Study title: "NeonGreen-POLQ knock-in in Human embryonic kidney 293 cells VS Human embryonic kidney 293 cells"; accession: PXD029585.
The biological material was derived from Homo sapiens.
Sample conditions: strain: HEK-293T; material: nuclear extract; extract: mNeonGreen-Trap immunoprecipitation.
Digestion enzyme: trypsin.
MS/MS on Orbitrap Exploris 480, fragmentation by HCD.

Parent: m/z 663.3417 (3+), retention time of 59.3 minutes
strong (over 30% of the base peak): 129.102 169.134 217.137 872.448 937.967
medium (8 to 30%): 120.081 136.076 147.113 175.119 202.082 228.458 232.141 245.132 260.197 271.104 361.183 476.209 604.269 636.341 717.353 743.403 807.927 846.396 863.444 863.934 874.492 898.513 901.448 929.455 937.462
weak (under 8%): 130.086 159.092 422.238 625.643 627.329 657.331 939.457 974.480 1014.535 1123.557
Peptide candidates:
1. LMEEIRELKELQDEGR (near certain)
Modifications: none
Elemental formula: C83H142N24O30S
Precursor error: -0.6 ppm
Matched intensity: 65%
Precursor neutral mass: 1987.003 Da
Residues the ladder does not order: I5-E7
Annotated peaks:
y14++	872.448
y15++	937.967
a2	217.137
y7	846.396
y6	717.353
y13++	807.927
y3	361.183
y12++	743.403
y5	604.269
y14-NH3++	863.934
y1	175.119
b2	245.132
y14-H2O++	863.444
y4	476.209
y2	232.141
y15-NH3++	929.455
b10++	636.341
b7	901.448
b8	1014.535
b10-H2O++	627.329
y15+++	625.643